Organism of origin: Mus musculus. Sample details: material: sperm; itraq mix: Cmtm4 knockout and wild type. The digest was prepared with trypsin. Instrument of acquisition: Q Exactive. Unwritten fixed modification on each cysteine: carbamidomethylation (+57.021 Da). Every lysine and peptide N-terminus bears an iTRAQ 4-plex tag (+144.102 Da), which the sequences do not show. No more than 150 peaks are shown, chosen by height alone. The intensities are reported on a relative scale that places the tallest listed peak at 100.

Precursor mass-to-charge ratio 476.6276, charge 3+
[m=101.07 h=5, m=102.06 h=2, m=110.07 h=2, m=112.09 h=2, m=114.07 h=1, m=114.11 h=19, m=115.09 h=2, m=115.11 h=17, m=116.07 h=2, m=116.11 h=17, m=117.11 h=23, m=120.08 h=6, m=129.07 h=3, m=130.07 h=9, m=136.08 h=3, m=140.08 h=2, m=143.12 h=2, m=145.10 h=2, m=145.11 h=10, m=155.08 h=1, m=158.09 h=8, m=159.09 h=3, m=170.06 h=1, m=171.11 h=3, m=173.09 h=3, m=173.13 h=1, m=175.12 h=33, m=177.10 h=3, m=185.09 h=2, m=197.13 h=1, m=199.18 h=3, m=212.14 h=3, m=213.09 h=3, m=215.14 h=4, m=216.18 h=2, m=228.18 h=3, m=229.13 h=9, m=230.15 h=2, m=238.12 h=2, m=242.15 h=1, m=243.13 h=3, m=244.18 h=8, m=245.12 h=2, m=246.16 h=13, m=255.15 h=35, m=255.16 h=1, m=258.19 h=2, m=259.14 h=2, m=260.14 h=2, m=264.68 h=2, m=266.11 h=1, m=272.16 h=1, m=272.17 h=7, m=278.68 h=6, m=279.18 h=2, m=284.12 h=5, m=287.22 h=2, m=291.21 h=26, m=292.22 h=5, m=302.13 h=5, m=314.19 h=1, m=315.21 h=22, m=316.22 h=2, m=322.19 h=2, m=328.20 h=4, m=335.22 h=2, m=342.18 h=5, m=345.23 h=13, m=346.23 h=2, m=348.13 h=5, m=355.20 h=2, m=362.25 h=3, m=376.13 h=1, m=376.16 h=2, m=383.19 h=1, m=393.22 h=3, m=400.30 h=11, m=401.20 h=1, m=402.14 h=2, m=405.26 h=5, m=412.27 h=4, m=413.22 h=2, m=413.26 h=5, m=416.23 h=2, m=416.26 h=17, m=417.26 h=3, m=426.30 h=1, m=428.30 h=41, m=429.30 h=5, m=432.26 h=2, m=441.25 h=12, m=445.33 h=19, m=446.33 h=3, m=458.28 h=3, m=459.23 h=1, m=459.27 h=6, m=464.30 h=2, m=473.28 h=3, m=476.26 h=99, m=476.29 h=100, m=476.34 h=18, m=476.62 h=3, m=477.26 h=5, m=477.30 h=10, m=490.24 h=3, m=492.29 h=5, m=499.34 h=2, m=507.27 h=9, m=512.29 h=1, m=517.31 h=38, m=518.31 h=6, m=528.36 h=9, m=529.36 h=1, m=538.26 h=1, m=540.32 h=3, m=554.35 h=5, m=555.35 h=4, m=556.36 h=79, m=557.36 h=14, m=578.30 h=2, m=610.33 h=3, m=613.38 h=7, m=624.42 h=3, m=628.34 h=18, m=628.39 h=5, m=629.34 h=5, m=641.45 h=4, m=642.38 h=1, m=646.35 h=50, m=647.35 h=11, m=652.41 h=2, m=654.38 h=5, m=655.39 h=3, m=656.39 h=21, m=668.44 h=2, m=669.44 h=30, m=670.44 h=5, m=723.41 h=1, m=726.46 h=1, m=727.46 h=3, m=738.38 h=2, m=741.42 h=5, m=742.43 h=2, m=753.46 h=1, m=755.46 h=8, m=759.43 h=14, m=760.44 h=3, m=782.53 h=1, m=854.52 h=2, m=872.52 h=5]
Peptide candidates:
#1 VALQLLETAVAR (99%)
Mods: only the fixed ones
Precursor error: -1.4 ppm
Backbone bonds with an ion: 11 of 11
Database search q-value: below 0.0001
Protein: Dynein, axonemal, heavy chain 10 (Dnah10, D3YYQ8)
Residues: 4038-4049
Taxon: Mus musculus
Observed mass: 1426.861 Da
Order not shown by the fragments: none
Fragment annotation:
- imm(Q), 101.07
- imm(E), 102.06
- imm(R-NH3), 112.09
- reporter ion, 114.11
- reporter ion, 115.11
- reporter ion, 116.11
- reporter ion, 117.11
- internal AV-CO, 143.12
- internal TA-CO, 145.10
- tag ion, 145.11
- internal TA-H2O, 155.08
- y1-NH3, 158.09
- internal AV, 171.11
- internal TA, 173.09
- y1, 175.12
- internal LE-CO, 215.14
- a1, 216.18
- y2-NH3, 229.13
- internal LQ, 242.15
- internal LE, 243.13
- b1, 244.18
- y2, 246.16
- internal TAV, 272.16
- internal ETA-H2O, 284.12
- a2, 287.22
- internal ETA, 302.13
- b2, 315.21
- b2 isotope, 316.22
- y3-NH3, 328.20
- y3, 345.23
- y3 isotope, 346.23
- a3, 400.30
- internal ETAV, 401.20
- y4, 416.26
- y4 isotope, 417.26
- b3, 428.30
- b3 isotope, 429.30
- y5, 517.31
- y5 isotope, 518.31
- a4, 528.36
- a4 isotope, 529.36
- b4, 556.36
- b4 isotope, 557.36
- y6-H2O, 628.34
- y6-H2O isotope, 629.34
- a5, 641.45
- y6, 646.35
- y6 isotope, 647.35
- b5-NH3, 652.41
- b5, 669.44
- b5 isotope, 670.44
- y7-H2O, 741.42
- y7-H2O isotope, 742.43
- y7, 759.43
- y7 isotope, 760.44
- b6, 782.53
- y8-H2O, 854.52
- y8, 872.52